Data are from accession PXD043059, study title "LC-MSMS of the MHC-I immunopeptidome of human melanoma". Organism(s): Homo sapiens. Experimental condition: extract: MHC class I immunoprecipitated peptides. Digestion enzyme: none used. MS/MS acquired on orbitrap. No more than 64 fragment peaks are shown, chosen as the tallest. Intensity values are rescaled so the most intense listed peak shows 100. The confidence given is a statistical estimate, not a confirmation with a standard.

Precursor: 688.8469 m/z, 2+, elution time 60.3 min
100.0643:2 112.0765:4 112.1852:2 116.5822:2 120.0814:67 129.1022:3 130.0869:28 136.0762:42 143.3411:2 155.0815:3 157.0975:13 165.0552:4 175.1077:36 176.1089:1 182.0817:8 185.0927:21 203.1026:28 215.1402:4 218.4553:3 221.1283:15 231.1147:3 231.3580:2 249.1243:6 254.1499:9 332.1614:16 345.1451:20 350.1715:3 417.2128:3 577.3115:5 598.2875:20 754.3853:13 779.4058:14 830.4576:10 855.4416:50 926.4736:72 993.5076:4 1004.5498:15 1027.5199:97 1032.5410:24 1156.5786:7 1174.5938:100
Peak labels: 182.0817 y1; 345.1451 y2; 598.2875 y5; 754.3853 y6; 855.4416 y7; 926.4736 y8; 1027.5199 y9; 1174.5938 y10; 203.1026 b2; 350.1715 b3; 779.4058 b7; 1032.5410 b10; 1156.5786 y10-H2O; 185.0927 b2-H2O; 332.1614 b3-H2O; 175.1077 a2; 1004.5498 a10; 129.1022 int(GV-CO); 155.0815 int(PG); 157.0975 int(GV); 221.1283 int(TF-CO); 231.1147 int(TF-H2O); 249.1243 int(TF); 254.1499 int(PGV); 417.2128 int(PGVY); 120.0814 immonium F; 136.0762 immonium Y; 176.1089 a2 M+1
Sequence: TTFTATRPGVYY
Confidence in the match: 0.99
Elemental formula: C64H93N15O19
Monoisotopic mass: 1375.6772 Da
Error: +1.5 ppm
Source protein: Cytochrome c oxidase subunit 2 (MT-CO2, P00403)
Residues: 182-193
Protein's organism: Homo sapiens
Measured neutral mass: 1375.679 Da
Order taken from the database: P8-V10